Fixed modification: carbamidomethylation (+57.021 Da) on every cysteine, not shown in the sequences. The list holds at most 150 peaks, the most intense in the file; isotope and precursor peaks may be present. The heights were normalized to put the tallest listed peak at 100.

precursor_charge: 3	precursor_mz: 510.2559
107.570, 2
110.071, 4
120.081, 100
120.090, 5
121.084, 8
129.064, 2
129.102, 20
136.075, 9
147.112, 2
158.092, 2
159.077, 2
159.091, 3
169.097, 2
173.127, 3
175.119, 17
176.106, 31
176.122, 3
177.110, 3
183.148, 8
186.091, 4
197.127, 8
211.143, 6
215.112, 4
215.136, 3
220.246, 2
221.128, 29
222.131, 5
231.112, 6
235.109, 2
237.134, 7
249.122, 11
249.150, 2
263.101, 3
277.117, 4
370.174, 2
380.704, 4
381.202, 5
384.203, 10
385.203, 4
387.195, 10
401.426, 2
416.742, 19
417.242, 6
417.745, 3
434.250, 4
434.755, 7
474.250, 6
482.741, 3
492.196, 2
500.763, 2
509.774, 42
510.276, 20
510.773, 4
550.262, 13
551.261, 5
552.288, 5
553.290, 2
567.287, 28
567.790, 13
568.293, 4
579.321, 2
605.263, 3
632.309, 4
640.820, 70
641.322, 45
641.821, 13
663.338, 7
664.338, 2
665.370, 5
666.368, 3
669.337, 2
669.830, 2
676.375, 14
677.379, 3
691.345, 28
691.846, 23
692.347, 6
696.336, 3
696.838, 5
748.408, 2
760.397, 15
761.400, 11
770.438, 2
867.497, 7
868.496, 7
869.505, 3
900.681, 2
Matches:
- FTFDADRPFSIGR	99%
Molecular formula: C70H101N19O20; Calculated mass: 1527.7470 Da; Precursor mass error: -0.8 ppm; Matched intensity: 57%; Bonds covered: 8 of 12; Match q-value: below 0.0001; Species: Bacillus atrophaeus; Neutral mass: 1527.746 Da
Matched peaks:
120.081: Imm-F
121.084: Imm-F isotope
158.092: y1-NH3
175.119: y1
176.122: y1 isotope
215.112: y2-NH3
221.128: a2
222.131: a2 isotope
231.112: b2-H2O
235.109: internal FS
249.122: b2
263.101: internal FD
416.742: y7++
417.242: y7++ isotope
417.745: y7++ 2nd isotope
474.250: y8++
500.763: y9-H2O++
567.287: y10++
567.790: y10++ isotope
568.293: y10++ 2nd isotope
579.321: y5
632.309: y11-NH3++
640.820: y11++
641.322: y11++ isotope
641.821: y11++ 2nd isotope
676.375: y6
677.379: y6 isotope
691.345: y12++
691.846: y12++ isotope
692.347: y12++ 2nd isotope
Likely co-fragmented peptide: VHFPALTPLYPDR (3+, m/z 509.28): b2 237.134, b3 384.203, y3 387.195, y4 550.262, b5 552.288, b6 665.370, y6 760.397

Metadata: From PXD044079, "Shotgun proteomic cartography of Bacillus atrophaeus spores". Taxon: Bacillus atrophaeus ATCC 9372. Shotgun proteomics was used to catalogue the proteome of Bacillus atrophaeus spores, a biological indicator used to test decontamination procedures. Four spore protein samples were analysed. Sample conditions: strain: ATCC 9372; material: spores; extract: SDS-PAGE single band, trypsin digest. The proteins were cleaved with trypsin. Measurements were performed with Q Exactive HF as the instrument.